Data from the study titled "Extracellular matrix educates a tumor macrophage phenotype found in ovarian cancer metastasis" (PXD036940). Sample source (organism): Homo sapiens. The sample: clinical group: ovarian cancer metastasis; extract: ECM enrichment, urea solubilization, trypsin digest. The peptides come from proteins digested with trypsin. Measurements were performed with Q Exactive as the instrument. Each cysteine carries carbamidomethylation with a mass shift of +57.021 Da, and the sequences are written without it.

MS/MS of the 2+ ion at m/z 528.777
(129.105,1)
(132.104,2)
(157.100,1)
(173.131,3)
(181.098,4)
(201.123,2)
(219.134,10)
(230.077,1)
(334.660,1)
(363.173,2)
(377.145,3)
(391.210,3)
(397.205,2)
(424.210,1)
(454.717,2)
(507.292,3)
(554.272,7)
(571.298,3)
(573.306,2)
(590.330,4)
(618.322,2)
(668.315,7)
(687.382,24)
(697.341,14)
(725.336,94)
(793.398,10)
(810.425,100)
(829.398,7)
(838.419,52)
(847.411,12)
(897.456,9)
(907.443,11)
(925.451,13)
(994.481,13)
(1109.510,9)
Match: RAYYNGISL (firm, 99%)
PTMs: none; Explained intensity: 77%; Bonds covered: 7 of 8; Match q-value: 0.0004; Source protein: Biglycan (BGN, P21810); Position in protein: 329-337; Taxon: Homo sapiens; Residues whose order the peaks leave open: R1-A2
Peak labels:
(129.105,1) <none>
(132.104,2) <y1>
(157.100,1) <none>
(173.131,3) <none>
(181.098,4) <none>
(201.123,2) <y2-H2O>
(219.134,10) <y2>
(230.077,1) <none>
(334.660,1) <b5++>
(363.173,2) <b6++>
(377.145,3) <none>
(391.210,3) <b3>
(397.205,2) <none>
(424.210,1) <none>
(454.717,2) <b8-NH3++>
(507.292,3) <none>
(554.272,7) <b4>
(571.298,3) <none>
(573.306,2) <none>
(590.330,4) <none>
(618.322,2) <none>
(668.315,7) <b5>
(687.382,24) <none>
(697.341,14) <a6>
(725.336,94) <b6>
(793.398,10) <none>
(810.425,100) <a7>
(829.398,7) <y7>
(838.419,52) <b7>
(847.411,12) <none>
(897.456,9) <a8>
(907.443,11) <b8-H2O>
(925.451,13) <b8>
(994.481,13) <none>
(1109.510,9) <none>